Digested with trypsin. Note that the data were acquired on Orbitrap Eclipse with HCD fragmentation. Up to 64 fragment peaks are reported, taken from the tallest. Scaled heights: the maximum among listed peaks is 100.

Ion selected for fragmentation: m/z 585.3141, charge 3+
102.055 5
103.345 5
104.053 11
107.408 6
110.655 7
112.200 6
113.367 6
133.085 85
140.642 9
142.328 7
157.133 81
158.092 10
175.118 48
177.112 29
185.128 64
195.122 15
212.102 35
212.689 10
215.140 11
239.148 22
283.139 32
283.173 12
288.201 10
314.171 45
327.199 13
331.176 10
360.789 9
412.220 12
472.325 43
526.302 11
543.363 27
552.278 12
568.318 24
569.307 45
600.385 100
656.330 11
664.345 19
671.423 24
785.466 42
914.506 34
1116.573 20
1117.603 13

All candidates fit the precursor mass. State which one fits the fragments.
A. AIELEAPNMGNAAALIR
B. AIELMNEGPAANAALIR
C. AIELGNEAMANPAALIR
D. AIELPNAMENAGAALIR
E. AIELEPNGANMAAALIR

Answer D: AIELPNAMENAGAALIR. b and y ions with a match: 8 for A, 7 for B, 7 for C, 12 for D and 7 for E.

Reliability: 99%
Peak assignments: 102.055 is Imm-E, 104.053 is Imm-M, 157.133 is a2, 158.092 is y1-NH3, 175.118 is y1, 185.128 is b2, 212.102 is internal-PN, 283.139 is internal-PNA, 288.201 is y2, 314.171 is b3, 472.325 is y4, 543.363 is y5, 600.385 is y6, 664.345 is y13²⁺, 671.423 is y7, 785.466 is y8, 914.506 is y9, 1116.573 is y11